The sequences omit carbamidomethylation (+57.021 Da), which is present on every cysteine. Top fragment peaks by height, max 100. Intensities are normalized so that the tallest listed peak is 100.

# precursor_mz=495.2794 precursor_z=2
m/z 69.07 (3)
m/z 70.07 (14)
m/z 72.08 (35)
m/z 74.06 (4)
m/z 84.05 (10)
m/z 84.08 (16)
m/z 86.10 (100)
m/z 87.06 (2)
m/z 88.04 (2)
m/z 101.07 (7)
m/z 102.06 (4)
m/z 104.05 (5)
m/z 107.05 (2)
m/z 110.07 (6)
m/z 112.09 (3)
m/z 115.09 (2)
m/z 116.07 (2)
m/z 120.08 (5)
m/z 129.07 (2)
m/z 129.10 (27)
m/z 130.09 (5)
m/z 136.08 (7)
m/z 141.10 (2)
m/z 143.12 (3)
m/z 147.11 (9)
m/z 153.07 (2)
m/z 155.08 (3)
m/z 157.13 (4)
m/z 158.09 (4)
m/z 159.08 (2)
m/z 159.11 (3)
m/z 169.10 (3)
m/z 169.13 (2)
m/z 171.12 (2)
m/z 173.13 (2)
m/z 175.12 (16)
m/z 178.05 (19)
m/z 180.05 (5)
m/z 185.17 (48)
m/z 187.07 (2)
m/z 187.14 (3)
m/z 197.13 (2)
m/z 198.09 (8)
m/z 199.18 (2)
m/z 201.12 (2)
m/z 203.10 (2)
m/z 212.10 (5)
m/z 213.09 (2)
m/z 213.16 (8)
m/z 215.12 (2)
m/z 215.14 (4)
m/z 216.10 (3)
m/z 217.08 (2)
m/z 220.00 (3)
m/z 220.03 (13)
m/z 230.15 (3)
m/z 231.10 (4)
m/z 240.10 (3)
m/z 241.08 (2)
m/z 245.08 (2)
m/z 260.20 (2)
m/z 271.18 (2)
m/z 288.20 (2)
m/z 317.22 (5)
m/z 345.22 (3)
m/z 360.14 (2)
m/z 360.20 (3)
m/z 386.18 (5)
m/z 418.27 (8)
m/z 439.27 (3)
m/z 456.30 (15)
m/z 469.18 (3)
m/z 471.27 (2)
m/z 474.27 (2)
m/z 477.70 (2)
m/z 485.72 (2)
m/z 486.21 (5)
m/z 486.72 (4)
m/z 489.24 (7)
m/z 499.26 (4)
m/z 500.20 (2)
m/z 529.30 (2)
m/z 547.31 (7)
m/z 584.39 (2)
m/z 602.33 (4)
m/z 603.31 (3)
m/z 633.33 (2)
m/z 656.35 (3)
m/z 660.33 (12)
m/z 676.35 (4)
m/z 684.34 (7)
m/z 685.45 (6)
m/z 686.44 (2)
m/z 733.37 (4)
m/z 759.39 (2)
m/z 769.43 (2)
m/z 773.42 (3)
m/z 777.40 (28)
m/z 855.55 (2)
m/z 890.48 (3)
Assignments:
- 147.11: y1
- 260.20: y2
- 317.22: y3
- 418.27: y4
- 547.31: y5
- 676.35: y6
- 777.40: y7
- 890.48: y8
- 213.16: b2
- 129.10: y1-H2O
- 130.09: y1-NH3
- 201.12: y4-NH3 2+
- 529.30: y5-H2O
- 759.39: y7-H2O
- 185.17: a2
- 143.12: GL-CO internal
- 159.08: TG internal
- 171.12: GL internal
- 187.14: IT-CO internal
- 197.13: IT-H2O internal
- 203.10: TE-CO internal
- 213.09: TE-H2O internal
- 215.14: IT internal
- 231.10: TE internal
- 360.14: TEE internal
- 72.08: imm(V)
- 74.06: imm(T)
- 84.05: imm(E-H2O)
- 84.08: imm(K-NH3)
- 86.10: imm(L/I)
- 102.06: imm(E)
Peptide: VITEETGLK
Estimated probability: 0.99
PTMs: none | Molecular formula: C43H76N10O16 | Calculated monoisotopic mass: 988.5441 Da | Intensity explained: 55% | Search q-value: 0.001 | Protein match: Heat shock protein 60 (PF3D7_1015600, Q8IJN9) | Measured neutral mass: 988.544 Da | Order taken from the database: none

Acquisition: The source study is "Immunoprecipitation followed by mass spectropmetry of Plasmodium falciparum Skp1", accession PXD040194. Species of origin: Plasmodium falciparum 3D7. Digestion enzyme: trypsin. Spectra were acquired by HCD fragmentation; the instrument was Q Exactive HF.